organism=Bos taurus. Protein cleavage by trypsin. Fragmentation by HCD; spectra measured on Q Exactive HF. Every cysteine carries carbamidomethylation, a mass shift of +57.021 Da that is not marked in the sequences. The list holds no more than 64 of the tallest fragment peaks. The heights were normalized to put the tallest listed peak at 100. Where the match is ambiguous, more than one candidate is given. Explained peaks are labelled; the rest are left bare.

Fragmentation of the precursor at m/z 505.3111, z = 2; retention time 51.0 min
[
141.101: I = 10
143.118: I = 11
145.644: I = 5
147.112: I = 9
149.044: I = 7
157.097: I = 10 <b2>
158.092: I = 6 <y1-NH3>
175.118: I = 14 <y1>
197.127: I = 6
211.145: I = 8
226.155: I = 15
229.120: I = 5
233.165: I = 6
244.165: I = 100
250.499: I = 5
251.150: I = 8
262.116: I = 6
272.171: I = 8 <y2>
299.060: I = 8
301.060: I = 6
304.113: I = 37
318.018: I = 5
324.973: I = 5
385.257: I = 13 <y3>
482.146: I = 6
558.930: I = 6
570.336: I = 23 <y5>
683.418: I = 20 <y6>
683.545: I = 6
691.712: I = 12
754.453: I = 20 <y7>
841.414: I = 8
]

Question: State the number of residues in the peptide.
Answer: Number of residues: 10.

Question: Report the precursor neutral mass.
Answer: 1008.608 Da, which is the difference m/z − 1.00728 multiplied by 2.

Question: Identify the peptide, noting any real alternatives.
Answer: VGVALGQLPR
Confidence in the match: 99%

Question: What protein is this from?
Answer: B-box and SPRY domain containing (BSPRY, F1MKU3), residues 310 to 319.

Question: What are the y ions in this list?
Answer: y1, y2, y3, y5, y6 and y7.

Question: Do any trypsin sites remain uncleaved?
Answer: Zero.